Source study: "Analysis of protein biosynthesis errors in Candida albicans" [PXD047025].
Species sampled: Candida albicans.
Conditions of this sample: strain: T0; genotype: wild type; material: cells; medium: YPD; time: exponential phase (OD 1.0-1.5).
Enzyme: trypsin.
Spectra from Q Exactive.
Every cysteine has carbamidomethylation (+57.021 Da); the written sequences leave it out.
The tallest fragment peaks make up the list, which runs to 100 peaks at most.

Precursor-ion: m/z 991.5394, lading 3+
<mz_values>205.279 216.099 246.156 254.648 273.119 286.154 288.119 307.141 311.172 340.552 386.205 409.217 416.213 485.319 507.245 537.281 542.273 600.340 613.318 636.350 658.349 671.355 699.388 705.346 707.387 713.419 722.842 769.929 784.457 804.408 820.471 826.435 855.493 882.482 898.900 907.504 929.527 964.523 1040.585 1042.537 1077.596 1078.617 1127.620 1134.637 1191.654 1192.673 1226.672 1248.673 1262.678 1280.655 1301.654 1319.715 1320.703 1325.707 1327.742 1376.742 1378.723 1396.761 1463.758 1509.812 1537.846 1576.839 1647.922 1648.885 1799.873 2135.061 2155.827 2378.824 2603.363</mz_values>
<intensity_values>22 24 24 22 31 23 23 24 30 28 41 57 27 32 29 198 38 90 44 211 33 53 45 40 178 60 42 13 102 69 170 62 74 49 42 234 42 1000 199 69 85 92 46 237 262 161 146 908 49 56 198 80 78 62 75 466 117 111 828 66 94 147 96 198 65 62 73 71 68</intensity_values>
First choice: ALKTADLAAGQWVAISGAGGGLGSLAVQYAR
Confidence: firm, 99%
Mods: none | Chemical formula: C132H214N38O40 | Explained intensity: 72% | Stretches of unproven order: A1-D6, G10-Q11, A30-R31
Marked peaks: SGA internal 216.099, y2 246.156, SGAG internal 273.119, WV internal 286.154, TAD internal 288.119, y3 409.217, KTAD internal 416.213, y4 537.281, b6 600.340, y5 636.350, y6 707.387, b7 713.419, b8 784.457, y7 820.471, b9 855.493, b19-H2O++ 882.482, y8 907.504, y9 964.523, b11 1040.585, y10 1077.596, y11 1134.637, y12 1191.654, b12 1226.672, y13 1248.673, y14 1319.715, b13 1325.707, y15 1376.742, b14-H2O 1378.723, b14 1396.761, y16 1463.758, y17 1576.839